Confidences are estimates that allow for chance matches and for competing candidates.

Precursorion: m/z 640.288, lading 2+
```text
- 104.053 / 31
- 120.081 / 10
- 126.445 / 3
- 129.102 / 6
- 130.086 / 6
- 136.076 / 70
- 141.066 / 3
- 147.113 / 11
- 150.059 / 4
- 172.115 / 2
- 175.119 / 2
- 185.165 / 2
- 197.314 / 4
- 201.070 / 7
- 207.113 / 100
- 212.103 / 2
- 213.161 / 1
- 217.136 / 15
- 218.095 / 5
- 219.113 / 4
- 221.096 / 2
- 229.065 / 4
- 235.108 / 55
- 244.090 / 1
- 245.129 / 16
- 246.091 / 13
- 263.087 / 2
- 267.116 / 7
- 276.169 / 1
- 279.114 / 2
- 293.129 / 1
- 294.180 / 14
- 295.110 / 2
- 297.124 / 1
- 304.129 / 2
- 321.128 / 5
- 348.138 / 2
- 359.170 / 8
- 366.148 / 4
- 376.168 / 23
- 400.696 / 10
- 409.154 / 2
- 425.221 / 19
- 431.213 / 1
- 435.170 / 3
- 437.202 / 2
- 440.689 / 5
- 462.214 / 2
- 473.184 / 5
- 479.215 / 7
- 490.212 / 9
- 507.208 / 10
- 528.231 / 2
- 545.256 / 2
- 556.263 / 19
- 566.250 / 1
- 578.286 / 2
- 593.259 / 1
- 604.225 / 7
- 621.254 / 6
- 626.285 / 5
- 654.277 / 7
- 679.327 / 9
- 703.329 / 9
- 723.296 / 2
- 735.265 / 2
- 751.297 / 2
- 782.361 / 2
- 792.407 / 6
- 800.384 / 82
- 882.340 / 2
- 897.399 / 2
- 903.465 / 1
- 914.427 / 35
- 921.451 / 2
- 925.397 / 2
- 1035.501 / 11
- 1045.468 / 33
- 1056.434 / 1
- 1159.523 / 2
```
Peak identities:
147.11 y1
294.18 y2
425.22 y3
556.26 y4
703.33 y5
800.38 y6
400.70 y6^2+
914.43 y7
1045.47 y8
235.11 b2
366.15 b3
129.10 y1-18
130.09 y1-17
276.17 y2-18
897.40 y7-17
348.14 b3-18
207.11 a2
212.10 int NP
218.10 int MN-28
245.13 int PF
246.09 int MN
263.09 int MM
267.12 int YM-28
279.11 int FM
295.11 int YM
359.17 int NPF
376.17 int PFM
409.15 int YMN
490.21 int MNPF
507.21 int PFMM
654.28 int PFMMF
104.05 imm M
120.08 imm F
136.08 imm Y
Top hit: AYMNPFMMFK (confidence 99%)
Modified residues: none; Molecular formula: C60H86N12O13S3; Monoisotopic mass: 1278.5599 Da; Explained intensity: 80%; Bond coverage: 8 of 9; Source protein: Uncharacterized protein (SMACR_05922, A0A8S9A0C2); Protein's organism: Sordaria macrospora; Neutral mass: 1278.561 Da

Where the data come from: In terms of species, the sample is from Sordaria macrospora. Conditions of this sample: strain: R19027 (wild type); genotype: wild type; genome: PRJNA391581; material: mycelium; time: 7 days; medium: BMM liquid medium; method: trypsin digestion, pH 8. The digest was prepared with trypsin.